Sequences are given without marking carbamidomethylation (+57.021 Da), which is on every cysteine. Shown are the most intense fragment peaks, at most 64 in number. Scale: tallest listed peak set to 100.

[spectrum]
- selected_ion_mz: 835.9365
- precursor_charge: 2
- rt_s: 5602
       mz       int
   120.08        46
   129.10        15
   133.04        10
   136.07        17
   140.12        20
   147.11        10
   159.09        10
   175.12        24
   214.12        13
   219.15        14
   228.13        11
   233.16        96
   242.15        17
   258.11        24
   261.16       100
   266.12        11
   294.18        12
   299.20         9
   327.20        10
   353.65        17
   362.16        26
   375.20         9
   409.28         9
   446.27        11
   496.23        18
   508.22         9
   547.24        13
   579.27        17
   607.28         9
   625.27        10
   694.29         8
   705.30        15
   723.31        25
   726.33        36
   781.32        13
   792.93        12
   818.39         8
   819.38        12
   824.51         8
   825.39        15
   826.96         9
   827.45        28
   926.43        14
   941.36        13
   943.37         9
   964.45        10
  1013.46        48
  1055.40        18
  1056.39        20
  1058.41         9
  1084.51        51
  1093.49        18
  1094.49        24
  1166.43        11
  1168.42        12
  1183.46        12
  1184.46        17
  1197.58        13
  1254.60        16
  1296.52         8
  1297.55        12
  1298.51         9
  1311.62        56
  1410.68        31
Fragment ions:
147.11,y1
294.18,y2
496.23,y4
625.27,y5
726.33,y6
825.39,y7
926.43,y8
1013.46,y9
1084.51,y10
1197.58,y11
1254.60,y12
1311.62,y13
1410.68,y14
261.16,b2
129.10,y1-H2O
233.16,a2
214.12,internal-VGG
228.13,internal-GGL
242.15,internal-GLA
327.20,internal-VGGL
120.08,immonium F
Leading candidate: IFVGGLASTVTESDFK
Confidence in the match: favoured
Next best: LFVGGLASTVTESDFK (outside chance)
I/L variants: identical fragment masses.

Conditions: Conditions of this sample: organism: Nicotiana benthamiana. Digestion: trypsin. MS2 spectra: HCD, acquired on Orbitrap Exploris 480.